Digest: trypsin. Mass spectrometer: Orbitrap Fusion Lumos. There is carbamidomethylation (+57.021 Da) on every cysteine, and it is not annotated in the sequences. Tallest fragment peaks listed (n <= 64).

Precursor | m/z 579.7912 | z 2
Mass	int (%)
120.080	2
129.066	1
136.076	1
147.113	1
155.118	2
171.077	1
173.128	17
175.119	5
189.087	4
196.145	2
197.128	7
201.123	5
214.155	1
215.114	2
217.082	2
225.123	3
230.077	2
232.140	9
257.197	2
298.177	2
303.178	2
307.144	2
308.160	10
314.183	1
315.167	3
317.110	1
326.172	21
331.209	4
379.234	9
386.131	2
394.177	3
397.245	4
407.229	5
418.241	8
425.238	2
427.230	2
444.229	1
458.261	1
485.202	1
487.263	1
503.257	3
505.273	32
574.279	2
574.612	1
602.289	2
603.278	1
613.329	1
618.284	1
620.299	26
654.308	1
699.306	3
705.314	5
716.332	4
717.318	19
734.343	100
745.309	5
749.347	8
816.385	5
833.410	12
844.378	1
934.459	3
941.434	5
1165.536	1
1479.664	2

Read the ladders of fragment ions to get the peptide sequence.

The precursor sits at m/z 579.7912 with charge 2+, so the neutral mass is 1157.568 Da.

y series (read from the C-terminus; start 19.018, water plus a proton):
y1 175.119: +156.101 = R
y2 232.140: +57.021 = G
y3 331.209: +99.069 = V
y4 418.241: +87.032 = S
y5 505.273: +87.032 = S
y6 620.299: +115.026 = D
y7 734.343: +114.044 = N
y8 833.410: +99.067 = V
y9 934.459: +101.049 = T
Taking the last y ion from MH+ leaves 224.12 = residues left unassigned

The b ions, taken from the N-terminus, build up from a proton (1.007):
b? 225.123: +224.116 = residues left unassigned
b? 326.172: +101.049 = T
b? 425.238: +99.066 = V
b? 654.308: +229.070 = a gap that could be D + N

That gives [224.116]TVNDSSVGR; these steps do not settle the rest.

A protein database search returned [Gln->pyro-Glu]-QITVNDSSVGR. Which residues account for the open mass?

224.116: [Gln->pyro-Glu]-QI, 224.116 by calculation
Calculated mass 1157.568 Da; observed 1157.568 Da.

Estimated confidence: 99%
Fragment ions: y(1) = 175.119, y(2) = 232.140, y(3) = 331.209, y(4) = 418.241, y(5) = 505.273, y(6) = 620.299, y(7) = 734.343, y(8) = 833.410, y(9) = 934.459, b(2) = 225.123, b(3) = 326.172, b(4) = 425.238, b(6) = 654.308, y(2)-NH3 = 215.114, y(3)-NH3 = 314.183, y(5)-H2O = 487.263, y(6)-H2O = 602.289, y(6)-NH3 = 603.278, y(7)-H2O = 716.332, y(7)-NH3 = 717.318, y(8)-NH3 = 816.385, b(3)-H2O = 308.160, b(4)-H2O = 407.229, a(2) = 197.128, a(3) = 298.177, a(4) = 397.245, TV-CO internal = 173.128, TV internal = 201.123, ND internal = 230.077, TVN internal = 315.167, NDS internal = 317.110